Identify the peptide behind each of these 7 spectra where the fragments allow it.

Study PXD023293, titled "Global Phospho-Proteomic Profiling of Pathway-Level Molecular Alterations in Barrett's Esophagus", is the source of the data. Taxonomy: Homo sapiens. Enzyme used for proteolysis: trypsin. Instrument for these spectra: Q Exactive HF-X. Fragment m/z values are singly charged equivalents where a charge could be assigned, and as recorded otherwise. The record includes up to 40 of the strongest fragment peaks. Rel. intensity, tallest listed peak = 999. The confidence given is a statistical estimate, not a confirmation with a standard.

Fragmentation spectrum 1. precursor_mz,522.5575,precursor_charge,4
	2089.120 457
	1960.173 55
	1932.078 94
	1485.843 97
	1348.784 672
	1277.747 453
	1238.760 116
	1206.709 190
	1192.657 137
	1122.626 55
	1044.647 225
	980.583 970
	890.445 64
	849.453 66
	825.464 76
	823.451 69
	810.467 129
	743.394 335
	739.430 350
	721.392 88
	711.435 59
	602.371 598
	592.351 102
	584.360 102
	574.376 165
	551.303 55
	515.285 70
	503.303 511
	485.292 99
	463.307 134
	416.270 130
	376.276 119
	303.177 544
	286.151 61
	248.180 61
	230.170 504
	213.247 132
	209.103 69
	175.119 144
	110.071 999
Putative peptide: (+229.16)-SVSVHAAK(+229.16)QEESK(+229.16)
Match confidence: 0.99
Modifications: a TMT 6/10/11-plex tag on the N-terminus, a TMT 6/10/11-plex tag on K8 and a TMT 6/10/11-plex tag on K13 | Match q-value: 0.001 | Protein: MICOS complex subunit MIC27 (APOOL, Q6UXV4) | Residues the ladder does not order: S1-V2
Peak annotations:
110.071,immonium H
209.103,internal HA
230.170,tag ion
376.276,y1+
416.270,b2+
463.307,y2+
485.292,b3-H2O+
503.303,b3+
574.376,a4+
584.360,b4-H2O+
592.351,y3+
602.371,b4+
711.435,a5+
721.392,y4+
739.430,b5+
810.467,b6+
849.453,y5+
1206.709,y6+
1238.760,b8+
1277.747,y7+
1348.784,y8+
1485.843,y9+

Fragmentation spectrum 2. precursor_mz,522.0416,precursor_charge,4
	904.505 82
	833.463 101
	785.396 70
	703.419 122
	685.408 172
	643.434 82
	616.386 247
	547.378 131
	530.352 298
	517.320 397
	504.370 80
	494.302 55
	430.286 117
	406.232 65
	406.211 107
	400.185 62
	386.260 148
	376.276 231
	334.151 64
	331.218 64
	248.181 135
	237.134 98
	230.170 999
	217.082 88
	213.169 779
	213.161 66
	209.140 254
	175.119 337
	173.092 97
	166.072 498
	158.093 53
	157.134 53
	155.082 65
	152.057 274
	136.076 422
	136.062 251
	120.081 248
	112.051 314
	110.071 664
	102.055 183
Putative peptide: HVDLGGGLK(+229.16)PPGYYVQR
Match confidence: 0.40
Other candidates: (+229.16)-PSGTTK(+229.16)SAGYRTSTGR - 0.20
The evidence is split between these peptides.
Peak annotations under the best match:
110.071,immonium H
136.076,immonium Y
158.093,y1-NH3+
175.119,y1+
209.140,a2+
230.170,tag ion
237.134,b2+
334.151,b3-H2O+
785.396,y6+
833.463,b14-H2O++

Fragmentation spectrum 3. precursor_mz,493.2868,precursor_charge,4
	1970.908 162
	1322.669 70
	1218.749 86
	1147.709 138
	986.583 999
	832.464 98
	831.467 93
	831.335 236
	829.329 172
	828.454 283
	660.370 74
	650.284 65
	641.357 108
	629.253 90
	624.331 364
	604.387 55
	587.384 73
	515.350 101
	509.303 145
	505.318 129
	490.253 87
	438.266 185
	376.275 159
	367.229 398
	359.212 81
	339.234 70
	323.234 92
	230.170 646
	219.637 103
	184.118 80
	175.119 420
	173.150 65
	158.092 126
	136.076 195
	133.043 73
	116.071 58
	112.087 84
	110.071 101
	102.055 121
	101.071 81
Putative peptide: (+229.16)-HAADQAGK(+229.16)EVEK(+229.16)
Match confidence: 0.99
Modifications: a TMT 6/10/11-plex tag on the N-terminus, a TMT 6/10/11-plex tag on K8 and a TMT 6/10/11-plex tag on K12 | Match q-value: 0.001 | Protein: Suprabasin (SBSN, Q6UWP8) | Residues the ladder does not order: G7-E9
Peak annotations:
101.071,immonium Q
102.055,immonium E
110.071,immonium H
184.118,b1++
219.637,b2++
230.170,tag ion
339.234,a1+
367.229,b1+
376.275,y1+
438.266,b2+
505.318,y2+
509.303,b3+
604.387,y3+
624.331,b4+
1147.709,y6+
1218.749,y7+

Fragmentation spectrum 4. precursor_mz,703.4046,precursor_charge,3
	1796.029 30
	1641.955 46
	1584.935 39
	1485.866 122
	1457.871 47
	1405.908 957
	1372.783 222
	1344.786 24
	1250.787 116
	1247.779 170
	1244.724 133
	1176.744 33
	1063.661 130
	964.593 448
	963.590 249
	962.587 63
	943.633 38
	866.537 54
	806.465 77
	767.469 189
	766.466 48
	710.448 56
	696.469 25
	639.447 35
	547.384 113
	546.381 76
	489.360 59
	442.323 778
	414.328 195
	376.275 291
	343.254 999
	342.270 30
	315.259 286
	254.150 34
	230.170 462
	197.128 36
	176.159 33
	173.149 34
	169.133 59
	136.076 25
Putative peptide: (+229.16)-TGVVK(+229.16)EGDQIVGATIY
Match confidence: 0.80
Peak annotations:
136.076,immonium Y
230.170,tag ion
943.633,b5+
1244.724,b8+
1344.786,a9+
1372.783,b9+
1457.871,a10+
1485.866,b10+
1584.935,b11+
1641.955,b12+
1796.029,b14-H2O+

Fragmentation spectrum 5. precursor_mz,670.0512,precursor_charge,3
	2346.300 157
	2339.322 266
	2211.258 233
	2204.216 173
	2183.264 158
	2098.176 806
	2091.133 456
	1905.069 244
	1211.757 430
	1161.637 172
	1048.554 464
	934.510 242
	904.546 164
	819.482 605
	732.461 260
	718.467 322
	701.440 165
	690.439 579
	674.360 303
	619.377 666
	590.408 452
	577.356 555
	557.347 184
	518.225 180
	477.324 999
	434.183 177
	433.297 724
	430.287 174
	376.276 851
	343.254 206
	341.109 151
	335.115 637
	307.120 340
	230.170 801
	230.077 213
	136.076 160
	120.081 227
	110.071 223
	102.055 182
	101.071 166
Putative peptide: (+229.16)-ISFLEN(+0.98)NLEQLTK(+229.16)
Match confidence: 0.90
Other candidates: (+229.16)-ISFLENN(+0.98)LEQLTK(+229.16) - 0.05
These differ only in where the modification sits.
Modifications: a TMT 6/10/11-plex tag on the N-terminus, deamidation on N6 and a TMT 6/10/11-plex tag on K13 | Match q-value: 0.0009 | Residues the ladder does not order: none
Peak annotations under the best match:
101.071,immonium Q
102.055,immonium E
120.081,immonium F
230.077,internal N(+0.98)N
230.170,tag ion
343.254,b1+
376.276,y1+
430.287,b2+
477.324,y2+
577.356,b3+
590.408,y3+
690.439,b4+
701.440,y4-NH3+
718.467,y4+
819.482,b5+
934.510,b6+
1048.554,b7+
1161.637,b8+

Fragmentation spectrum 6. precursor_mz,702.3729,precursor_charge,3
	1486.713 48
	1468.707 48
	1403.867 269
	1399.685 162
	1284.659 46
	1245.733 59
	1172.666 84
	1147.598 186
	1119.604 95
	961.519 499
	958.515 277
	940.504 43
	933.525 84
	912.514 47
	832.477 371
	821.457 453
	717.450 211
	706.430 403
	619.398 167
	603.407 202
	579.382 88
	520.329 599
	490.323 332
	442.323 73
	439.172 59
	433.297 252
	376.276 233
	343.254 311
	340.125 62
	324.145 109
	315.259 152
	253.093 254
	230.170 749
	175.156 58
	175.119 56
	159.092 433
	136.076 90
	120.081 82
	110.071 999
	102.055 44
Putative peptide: (+229.16)-IFINN(+0.98)EWHDSVSGK(+229.16)
Match confidence: 0.99
Modifications: a TMT 6/10/11-plex tag on the N-terminus, deamidation on N5 and a TMT 6/10/11-plex tag on K14 | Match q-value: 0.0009 | Protein: Aldehyde dehydrogenase 1A1 (ALDH1A1, P00352) | Residues the ladder does not order: none
Peak annotations:
102.055,immonium E
110.071,immonium H
120.081,immonium F
159.092,immonium W
230.170,tag ion
253.093,internal HD
315.259,a1+
324.145,internal WH
340.125,internal HDS
343.254,b1+
376.276,y1+
433.297,y2+
439.172,internal WHD
490.323,b2+
520.329,y3+
603.407,b3+
619.398,y4+
706.430,y5+
717.450,b4+
821.457,y6+
832.477,b5+
933.525,a6+
940.504,y7-H2O+
958.515,y7+
961.519,b6+
1119.604,a7+
1147.598,b7+
1284.659,b8+
1399.685,b9+
1468.707,b10-H2O+
1486.713,b10+

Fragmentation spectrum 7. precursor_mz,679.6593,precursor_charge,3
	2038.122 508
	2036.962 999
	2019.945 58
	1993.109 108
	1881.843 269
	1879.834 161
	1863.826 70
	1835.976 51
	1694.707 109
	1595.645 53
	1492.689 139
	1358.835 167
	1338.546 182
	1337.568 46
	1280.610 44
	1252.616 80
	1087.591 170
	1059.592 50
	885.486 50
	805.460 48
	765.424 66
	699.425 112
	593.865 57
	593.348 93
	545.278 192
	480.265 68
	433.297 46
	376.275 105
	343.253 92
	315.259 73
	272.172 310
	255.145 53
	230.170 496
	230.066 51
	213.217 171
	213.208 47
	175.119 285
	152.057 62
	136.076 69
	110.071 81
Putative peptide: (+229.16)-LVAGEMGQNEPDQGGQR and a sodium ion in place of a proton (+21.982 Da), position not fixed by the fragments
Match confidence: 0.40
Peak annotations:
175.119,y1+
230.170,tag ion
315.259,a1+
343.253,b1+
545.278,y5+
699.425,b5+
1252.616,a10+
1280.610,b10+
1338.546,y12+
1492.689,b12+
1595.645,y15+
1694.707,y16+
2036.962,parent+